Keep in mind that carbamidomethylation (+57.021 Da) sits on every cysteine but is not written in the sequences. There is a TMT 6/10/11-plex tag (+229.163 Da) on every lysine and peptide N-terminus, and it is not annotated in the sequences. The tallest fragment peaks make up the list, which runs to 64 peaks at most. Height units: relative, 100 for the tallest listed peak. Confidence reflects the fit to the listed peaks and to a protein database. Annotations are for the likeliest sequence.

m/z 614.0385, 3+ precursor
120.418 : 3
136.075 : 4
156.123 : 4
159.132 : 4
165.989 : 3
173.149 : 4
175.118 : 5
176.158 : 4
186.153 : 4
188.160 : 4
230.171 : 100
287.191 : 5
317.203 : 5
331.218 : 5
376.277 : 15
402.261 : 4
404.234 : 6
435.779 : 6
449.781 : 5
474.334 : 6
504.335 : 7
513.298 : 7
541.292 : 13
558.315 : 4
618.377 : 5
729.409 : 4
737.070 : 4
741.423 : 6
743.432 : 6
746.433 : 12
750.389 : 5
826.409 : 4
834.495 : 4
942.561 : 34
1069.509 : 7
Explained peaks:
y1	376.277
y2	504.335
y3	618.377
y4	746.433
y6	942.561
b1	317.203
b2	404.234
b3	541.292
b4(2+)	449.781
y4-17	729.409
a3	513.298
tag ion	230.171
Call: SSHKPVQNQK (prob. 99%)
PTMs: only the fixed ones
Chemical formula: C72[13C]12H141N20[15N]3O22
Theoretical neutral mass: 1839.0935 Da
Precursor mass error: +0.1 ppm
Bond coverage: 8 of 9
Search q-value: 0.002
Protein: Aurora kinase A (AURKA, O14965)
Protein positions: 66-75
Peptide ends: one end was not made by the enzyme

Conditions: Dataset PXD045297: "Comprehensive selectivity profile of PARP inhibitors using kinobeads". This one is from Homo sapiens. Lysate mix (HEK293, K-562, placenta, HepG2) incubated with kinobeads and inhibitor dose series (30 uM start, 5-fold dilution); TMT labelled, no offline fractionation, Orbitrap LC-MS/MS. Sample details: material: lysate mix of HEK293, K-562, HepG2 cells and placenta; method: kinobeads pull-down, TMT labelled. The proteins had been digested by trypsin.